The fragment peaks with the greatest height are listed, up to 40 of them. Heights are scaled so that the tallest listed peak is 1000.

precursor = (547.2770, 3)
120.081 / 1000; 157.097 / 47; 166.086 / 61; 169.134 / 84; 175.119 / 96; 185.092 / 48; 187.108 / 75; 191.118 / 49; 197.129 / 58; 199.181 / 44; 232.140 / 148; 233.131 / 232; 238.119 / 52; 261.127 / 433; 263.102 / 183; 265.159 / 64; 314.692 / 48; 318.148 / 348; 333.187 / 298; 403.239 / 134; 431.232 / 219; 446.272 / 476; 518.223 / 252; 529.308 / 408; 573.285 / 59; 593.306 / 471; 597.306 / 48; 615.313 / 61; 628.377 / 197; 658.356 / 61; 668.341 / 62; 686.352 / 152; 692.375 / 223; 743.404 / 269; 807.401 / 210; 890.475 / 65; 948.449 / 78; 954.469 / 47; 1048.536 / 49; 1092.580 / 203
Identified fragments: 175.119: y1 +R | 232.140: y2 +G | 333.187: y3 +T | 446.272: y4 +L | 593.306: y5 +M[Oxidation] | 692.375: y6 +V | 807.401: y7 +D | 954.469: y8 +F | 261.127: b2 +M[Oxidation]L | 318.148: b3 +G | 431.232: b4 +L | 615.313: b6 +PS | 686.352: b7 +A | 948.449: b9 +FD | 529.308: y5-CH4SO | 628.377: y6-CH4SO | 743.404: y7-CH4SO | 890.475: y8-CH4SO | 1048.536: y10-CH4SO | 197.129: b2-CH4SO | 597.306: b6-H2O | 668.341: b7-H2O | 233.131: a2 | 403.239: a4 | 658.356: a7 | 157.097: int PS-CO | 185.092: int PS | 263.102: int FD | 518.223: int PSAFD | 120.081: imm F
Proposed peptide: M[Oxidation]LGLPSAFDVM[Oxidation]LTGR - 99%
Theoretical neutral mass: 1638.8110 Da
Error: -1.1 ppm
Bond coverage: 12 of 14
Protein match: Trifunctional enzyme subunit alpha, mitochondrial (hadhab, A3KMH5)
Species: Danio rerio
Neutral mass: 1638.809 Da
Order not fixed by the main ion series: M1-L2, P5-S6

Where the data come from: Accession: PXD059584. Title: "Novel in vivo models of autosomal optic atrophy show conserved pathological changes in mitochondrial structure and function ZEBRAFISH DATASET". Organism(s): Danio rerio. Conditions of this sample: material: larval heads. Proteins were subjected to digestion with trypsin. Acquisition instrument: Q Exactive. Peaks come from MaxQuant's processed lists, in which most multiply charged fragments are given as 1+.